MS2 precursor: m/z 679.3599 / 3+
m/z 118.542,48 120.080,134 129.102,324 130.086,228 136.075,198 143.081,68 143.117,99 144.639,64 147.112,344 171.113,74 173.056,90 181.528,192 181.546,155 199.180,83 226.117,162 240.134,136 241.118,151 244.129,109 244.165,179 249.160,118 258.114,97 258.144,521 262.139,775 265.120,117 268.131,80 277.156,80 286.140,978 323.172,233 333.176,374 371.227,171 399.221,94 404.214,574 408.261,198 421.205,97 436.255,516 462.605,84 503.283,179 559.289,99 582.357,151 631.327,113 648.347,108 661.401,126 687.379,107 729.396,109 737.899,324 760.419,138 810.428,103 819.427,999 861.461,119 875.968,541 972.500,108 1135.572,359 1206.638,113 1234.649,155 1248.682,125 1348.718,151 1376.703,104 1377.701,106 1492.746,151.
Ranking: {"N[Deamidated]GIIYTLNRETGSLVAADK": "98%"}
PTMs: deamidation on N1
Molecular formula: C88H146N24O31
Calculated mass: 2035.0586 Da
Matched intensity: 64%
Bonds covered: 12 of 18
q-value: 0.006
Source protein: Methanol dehydrogenase large subunit (MxaF1) (mxaF, D5MI78)
Precursor neutral mass: 2035.058 Da
Peaks accounted for: 129.102: y1-H2O | 130.086: y1-NH3 | 136.075: Imm-Y | 143.081: internal-AA | 143.117: internal-GI-CO | 147.112: y1 | 171.113: internal-GI | 173.056: b2 | 244.129: y2-H2O | 249.160: internal-IY-CO | 258.144: a3 | 262.139: y2 | 265.120: internal-YT | 268.131: b3-H2O | 277.156: internal-IY | 286.140: b3 | 333.176: y3 | 371.227: a4 | 399.221: b4 | 404.214: y4 | 503.283: y5 | 687.379: y13 2+ | 737.899: y14 2+ | 760.419: y8 | 810.428: y15-H2O 2+ | 819.427: y15 2+ | 861.461: y9 | 875.968: y16 2+ | 972.500: y10-H2O

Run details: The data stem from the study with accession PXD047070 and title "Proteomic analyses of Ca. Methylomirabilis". The material is from Methylomirabilis (SeqCode). Proteins were cut into peptides with trypsin. Fragmented using HCD.